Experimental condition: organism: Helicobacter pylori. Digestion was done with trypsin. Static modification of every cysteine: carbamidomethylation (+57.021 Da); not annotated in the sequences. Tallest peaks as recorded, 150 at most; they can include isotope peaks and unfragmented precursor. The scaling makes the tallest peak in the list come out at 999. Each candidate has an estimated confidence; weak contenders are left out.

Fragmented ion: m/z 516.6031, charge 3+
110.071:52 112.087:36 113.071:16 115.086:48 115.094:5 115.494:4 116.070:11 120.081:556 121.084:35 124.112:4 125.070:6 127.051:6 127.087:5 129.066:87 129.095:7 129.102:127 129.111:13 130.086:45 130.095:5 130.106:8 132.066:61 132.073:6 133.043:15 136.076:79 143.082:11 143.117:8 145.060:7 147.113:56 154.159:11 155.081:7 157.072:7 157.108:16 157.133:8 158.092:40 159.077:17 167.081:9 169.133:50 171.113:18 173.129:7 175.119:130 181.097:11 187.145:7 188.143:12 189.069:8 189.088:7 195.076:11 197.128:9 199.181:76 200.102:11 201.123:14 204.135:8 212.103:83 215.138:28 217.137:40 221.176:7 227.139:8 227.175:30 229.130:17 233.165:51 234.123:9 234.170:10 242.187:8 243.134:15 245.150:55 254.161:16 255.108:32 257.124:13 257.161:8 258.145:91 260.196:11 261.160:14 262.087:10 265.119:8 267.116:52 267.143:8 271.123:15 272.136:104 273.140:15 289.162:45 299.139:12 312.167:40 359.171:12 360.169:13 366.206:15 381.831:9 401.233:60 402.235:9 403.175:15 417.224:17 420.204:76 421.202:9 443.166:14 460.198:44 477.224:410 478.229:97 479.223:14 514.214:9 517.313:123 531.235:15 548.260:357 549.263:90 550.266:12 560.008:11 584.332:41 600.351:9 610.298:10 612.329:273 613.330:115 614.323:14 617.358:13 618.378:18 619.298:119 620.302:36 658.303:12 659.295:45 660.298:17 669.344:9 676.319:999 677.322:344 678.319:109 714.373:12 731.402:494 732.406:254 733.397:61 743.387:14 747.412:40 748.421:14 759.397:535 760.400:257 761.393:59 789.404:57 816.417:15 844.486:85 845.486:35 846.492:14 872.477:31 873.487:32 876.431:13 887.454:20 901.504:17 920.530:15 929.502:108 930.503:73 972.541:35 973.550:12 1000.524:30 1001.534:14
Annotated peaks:
175.119  y1 +R
289.162  y2 +N
420.204  y3 +M
477.224  y4 +G
548.260  y5 +A
619.298  y6 +A
676.319  y7 +G
789.404  y8 +I
401.233  b3 +LMR
612.329  b5 +PN
759.397  b6 +F
872.477  b7 +I
929.502  b8 +G
157.108  y1-H2O
158.092  y1-NH3
272.136  y2-NH3
403.175  y3-NH3
460.198  y4-NH3
531.235  y5-NH3
659.295  y7-NH3
217.137  a2
584.332  a5
731.402  a6
844.486  a7
901.504  a8
115.086  int AA-CO
129.066  int GA
143.082  int AA
143.117  int IG-CO
171.113  int IG
189.069  int GM
200.102  int GAA
212.103  int PN
233.165  int FI-CO
254.161  int RP
257.124  int GAAG
261.160  int FI
359.171  int PNF
112.087  imm. R-NH3
120.081  imm. F
121.084  imm. F M+1
234.170  int FI-CO M+1
273.140  y2-NH3 M+1
402.235  b3 M+1
478.229  y4 M+1
549.263  y5 M+1
550.266  y5 M+2
613.330  b5 M+1
620.302  y6 M+1
660.298  y7-NH3 M+1
677.322  y7 M+1
678.319  y7 M+2
732.406  a6 M+1
760.400  b6 M+1
845.486  a7 M+1
846.492  a7 M+2
873.487  b7 M+1
930.503  b8 M+1
Best match: LMRPNFIGAAGMNR, 99%
Molecular formula: C66H110N22O17S2; Source protein: Fumarate reductase iron-sulfur subunit (frdB, O06914); Taxon: Helicobacter pylori; Observed mass: 1546.787 Da; Residues the ladder does not order: L1-R3, P4-N5